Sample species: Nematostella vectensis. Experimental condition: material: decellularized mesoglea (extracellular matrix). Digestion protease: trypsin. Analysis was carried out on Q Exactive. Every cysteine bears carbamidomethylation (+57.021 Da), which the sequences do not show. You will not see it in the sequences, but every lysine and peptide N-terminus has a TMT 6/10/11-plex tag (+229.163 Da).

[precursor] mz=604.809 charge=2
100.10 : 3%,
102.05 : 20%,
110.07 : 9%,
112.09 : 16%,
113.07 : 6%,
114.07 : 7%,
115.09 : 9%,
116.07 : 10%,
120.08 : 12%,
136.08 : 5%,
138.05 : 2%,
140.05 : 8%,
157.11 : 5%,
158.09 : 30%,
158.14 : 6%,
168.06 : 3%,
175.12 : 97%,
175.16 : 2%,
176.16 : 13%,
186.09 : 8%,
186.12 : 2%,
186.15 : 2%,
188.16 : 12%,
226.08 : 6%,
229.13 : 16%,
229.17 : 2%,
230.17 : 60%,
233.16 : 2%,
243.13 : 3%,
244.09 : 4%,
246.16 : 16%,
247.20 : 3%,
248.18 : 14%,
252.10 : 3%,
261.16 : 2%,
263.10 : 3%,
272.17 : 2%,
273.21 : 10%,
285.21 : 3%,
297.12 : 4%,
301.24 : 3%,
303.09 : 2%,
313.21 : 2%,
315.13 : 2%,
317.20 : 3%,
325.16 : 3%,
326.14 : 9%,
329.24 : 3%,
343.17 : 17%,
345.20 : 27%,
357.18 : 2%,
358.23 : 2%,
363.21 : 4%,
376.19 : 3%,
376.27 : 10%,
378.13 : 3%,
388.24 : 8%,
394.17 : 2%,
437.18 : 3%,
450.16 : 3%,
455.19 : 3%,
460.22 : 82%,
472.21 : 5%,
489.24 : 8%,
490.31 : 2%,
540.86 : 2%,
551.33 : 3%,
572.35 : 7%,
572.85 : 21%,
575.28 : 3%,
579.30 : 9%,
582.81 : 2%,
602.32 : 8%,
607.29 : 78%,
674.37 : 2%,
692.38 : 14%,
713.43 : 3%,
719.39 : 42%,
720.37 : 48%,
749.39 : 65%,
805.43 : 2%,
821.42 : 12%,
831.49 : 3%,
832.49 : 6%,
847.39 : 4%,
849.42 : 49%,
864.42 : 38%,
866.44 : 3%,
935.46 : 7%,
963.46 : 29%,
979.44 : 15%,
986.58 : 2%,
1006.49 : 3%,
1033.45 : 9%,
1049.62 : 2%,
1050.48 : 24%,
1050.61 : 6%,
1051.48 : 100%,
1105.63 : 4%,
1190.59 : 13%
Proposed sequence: DDFIENAR (confidence 99%)
Mods: only the fixed ones
Backbone bonds with an ion: 7 of 7
Order taken from the database: none
Ion assignments:
* 102.05 = E immonium
* 112.09 = R-NH3 immonium
* 120.08 = F immonium
* 157.11 = y1-H2O
* 158.09 = y1-NH3
* 175.12 = y1
* 186.09 = int(NA)
* 226.08 = int(EN-H2O)
* 229.13 = y2-NH3
* 230.17 = tag ion
* 233.16 = int(FI-CO)
* 243.13 = int(IE)
* 244.09 = int(EN)
* 246.16 = y2
* 261.16 = int(FI)
* 263.10 = int(DF)
* 297.12 = int(ENA-H2O)
* 315.13 = int(ENA)
* 317.20 = a1
* 343.17 = y3-NH3
* 345.20 = b1
* 357.18 = int(IEN)
* 376.19 = int(DFI)
* 460.22 = b2
* 472.21 = y4-NH3
* 489.24 = y4
* 579.30 = a3
* 602.32 = y5
* 607.29 = b3
* 692.38 = a4
* 720.37 = b4
* 749.39 = y6
* 821.42 = a5
* 847.39 = y7-NH3
* 849.42 = b5
* 864.42 = y7
* 935.46 = a6
* 963.46 = b6